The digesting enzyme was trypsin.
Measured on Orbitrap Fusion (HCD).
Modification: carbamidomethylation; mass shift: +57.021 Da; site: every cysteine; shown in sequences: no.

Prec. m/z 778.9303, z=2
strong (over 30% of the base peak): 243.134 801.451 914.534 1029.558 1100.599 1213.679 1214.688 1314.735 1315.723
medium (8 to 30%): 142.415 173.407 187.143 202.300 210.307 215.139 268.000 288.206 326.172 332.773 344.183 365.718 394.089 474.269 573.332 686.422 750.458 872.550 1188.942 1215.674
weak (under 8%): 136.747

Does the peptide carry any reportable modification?
No, none.

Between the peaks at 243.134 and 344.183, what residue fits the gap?
Gap 101.049: threonine (T), residue mass 101.048.

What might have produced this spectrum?
1) LETLADLDIVGEIR | 0.99

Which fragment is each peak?
215.139 [a2] | 243.134 [b2] | 288.206 [y2] | 326.172 [b3-H2O] | 344.183 [b3] | 474.269 [y4] | 573.332 [y5] | 686.422 [y6] | 801.451 [y7] | 914.534 [y8] | 1029.558 [y9] | 1100.599 [y10] | 1213.679 [y11] | 1214.688 [y11 M+1] | 1314.735 [y12]